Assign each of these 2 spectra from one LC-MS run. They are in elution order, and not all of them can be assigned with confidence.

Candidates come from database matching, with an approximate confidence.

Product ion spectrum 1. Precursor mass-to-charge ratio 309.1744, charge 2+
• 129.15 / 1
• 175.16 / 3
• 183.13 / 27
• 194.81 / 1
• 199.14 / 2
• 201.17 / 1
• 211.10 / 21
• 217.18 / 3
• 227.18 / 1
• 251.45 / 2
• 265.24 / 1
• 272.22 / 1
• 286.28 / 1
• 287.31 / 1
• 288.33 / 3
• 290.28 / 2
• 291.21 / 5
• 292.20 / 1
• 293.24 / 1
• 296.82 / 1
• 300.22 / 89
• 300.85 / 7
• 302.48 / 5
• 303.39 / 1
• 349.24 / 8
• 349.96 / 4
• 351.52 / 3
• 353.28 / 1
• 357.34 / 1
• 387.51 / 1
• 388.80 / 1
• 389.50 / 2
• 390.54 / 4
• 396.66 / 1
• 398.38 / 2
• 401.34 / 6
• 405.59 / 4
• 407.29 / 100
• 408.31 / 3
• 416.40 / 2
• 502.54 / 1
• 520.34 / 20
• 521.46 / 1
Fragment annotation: none
Sequence: none found

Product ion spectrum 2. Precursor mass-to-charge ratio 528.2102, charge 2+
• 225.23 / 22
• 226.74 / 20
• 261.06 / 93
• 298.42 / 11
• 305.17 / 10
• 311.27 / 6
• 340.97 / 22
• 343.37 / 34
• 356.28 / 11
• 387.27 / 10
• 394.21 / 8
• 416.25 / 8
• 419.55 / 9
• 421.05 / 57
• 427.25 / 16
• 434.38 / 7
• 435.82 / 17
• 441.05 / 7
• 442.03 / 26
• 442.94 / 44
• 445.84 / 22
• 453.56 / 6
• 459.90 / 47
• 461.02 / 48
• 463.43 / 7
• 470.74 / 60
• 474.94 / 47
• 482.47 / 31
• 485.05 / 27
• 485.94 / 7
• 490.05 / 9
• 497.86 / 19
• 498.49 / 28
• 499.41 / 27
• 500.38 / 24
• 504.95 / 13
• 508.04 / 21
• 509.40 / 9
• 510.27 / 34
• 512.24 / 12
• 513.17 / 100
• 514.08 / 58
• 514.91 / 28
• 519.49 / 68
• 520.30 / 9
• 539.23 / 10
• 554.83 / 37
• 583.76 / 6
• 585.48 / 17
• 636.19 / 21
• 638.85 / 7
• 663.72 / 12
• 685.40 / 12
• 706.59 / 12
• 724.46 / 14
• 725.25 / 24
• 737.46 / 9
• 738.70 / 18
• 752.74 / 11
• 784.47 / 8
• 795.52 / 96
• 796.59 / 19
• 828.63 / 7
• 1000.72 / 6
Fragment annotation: none
Sequence: no peptide assigned

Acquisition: Sample origin: Magallana gigas. Sample details: material: gill mitochondria. Digestion was done with trypsin. Tandem mass spectra were obtained by CID. Fragment tolerance: 0.5 m/z.